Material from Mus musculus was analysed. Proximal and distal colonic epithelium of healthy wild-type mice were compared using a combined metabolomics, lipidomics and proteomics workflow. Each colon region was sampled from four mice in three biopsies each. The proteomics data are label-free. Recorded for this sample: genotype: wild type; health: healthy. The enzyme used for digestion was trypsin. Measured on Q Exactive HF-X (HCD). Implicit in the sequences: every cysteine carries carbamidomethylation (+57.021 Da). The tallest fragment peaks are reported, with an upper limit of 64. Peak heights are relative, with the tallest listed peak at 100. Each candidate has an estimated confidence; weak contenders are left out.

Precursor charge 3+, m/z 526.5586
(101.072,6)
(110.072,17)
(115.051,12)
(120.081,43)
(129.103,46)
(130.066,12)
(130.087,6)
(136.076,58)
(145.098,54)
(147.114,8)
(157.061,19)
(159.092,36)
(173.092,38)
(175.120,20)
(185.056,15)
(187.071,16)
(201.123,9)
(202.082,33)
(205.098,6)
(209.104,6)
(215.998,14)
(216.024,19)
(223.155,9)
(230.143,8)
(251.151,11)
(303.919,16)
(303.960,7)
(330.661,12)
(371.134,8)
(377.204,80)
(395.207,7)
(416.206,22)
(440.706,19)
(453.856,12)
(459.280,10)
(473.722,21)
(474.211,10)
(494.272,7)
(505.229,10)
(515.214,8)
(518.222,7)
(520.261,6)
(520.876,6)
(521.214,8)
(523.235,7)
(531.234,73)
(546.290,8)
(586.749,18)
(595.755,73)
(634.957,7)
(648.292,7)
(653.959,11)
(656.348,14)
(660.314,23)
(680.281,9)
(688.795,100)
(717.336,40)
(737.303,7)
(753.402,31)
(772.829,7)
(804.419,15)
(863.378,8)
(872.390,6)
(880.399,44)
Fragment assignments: imm. Q 101.072 | imm. W 159.092 | y1 175.120 | b2-NH3 185.056 | b2 202.082 | y3^2 230.143 | b3-NH3 371.134 | y6^2 416.206 | y3 459.280 | y7^2 473.722 | precursor-NH3^3 520.876 | precursor-NH3^3 iso1 521.214 | y8^2 531.234 | y9-H2O^2 586.749 | y9^2 595.755 | y10-NH3^2 680.281 | y10^2 688.795 | y11-NH3^2 737.303
Proposed sequence: SNWEDDEQDRQR
Confidence in the match: 0.99
Competing matches: none close
Explained intensity: 36%; Measured neutral mass: 1576.654 Da; Residues whose order the peaks leave open: S1-N2, E7-D9, R10-Q11